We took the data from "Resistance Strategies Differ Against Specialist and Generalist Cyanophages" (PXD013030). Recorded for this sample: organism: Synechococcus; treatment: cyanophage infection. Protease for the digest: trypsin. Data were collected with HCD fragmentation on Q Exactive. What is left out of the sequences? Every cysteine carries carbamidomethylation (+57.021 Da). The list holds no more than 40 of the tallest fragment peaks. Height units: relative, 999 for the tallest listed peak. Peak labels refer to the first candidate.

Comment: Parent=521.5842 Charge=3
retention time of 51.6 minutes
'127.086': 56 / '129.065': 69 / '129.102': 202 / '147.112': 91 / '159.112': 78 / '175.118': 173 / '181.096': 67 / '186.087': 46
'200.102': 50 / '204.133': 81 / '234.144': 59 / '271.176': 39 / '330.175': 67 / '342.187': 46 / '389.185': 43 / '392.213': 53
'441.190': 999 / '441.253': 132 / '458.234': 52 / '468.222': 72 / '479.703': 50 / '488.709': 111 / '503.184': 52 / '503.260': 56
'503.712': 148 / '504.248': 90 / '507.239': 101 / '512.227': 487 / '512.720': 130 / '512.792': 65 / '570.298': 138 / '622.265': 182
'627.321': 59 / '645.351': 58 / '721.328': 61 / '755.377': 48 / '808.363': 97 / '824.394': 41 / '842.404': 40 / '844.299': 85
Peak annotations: 147.11 = y1, 234.14 = y2, 392.21 = y4, 507.24 = y5, 622.27 = y6, 721.33 = y7, 808.36 = y8, 342.19 = b3, 441.25 = b4, 570.30 = b5, 627.32 = b6, 755.38 = b7, 842.40 = b8, 129.10 = y1-H2O, 488.71 = y10-NH3 2+, 824.39 = b8-H2O
Ranking:
#1 RGQVEGQSVDDGTSK (very high, 99%)
Modifications: none; Explained intensity: 32%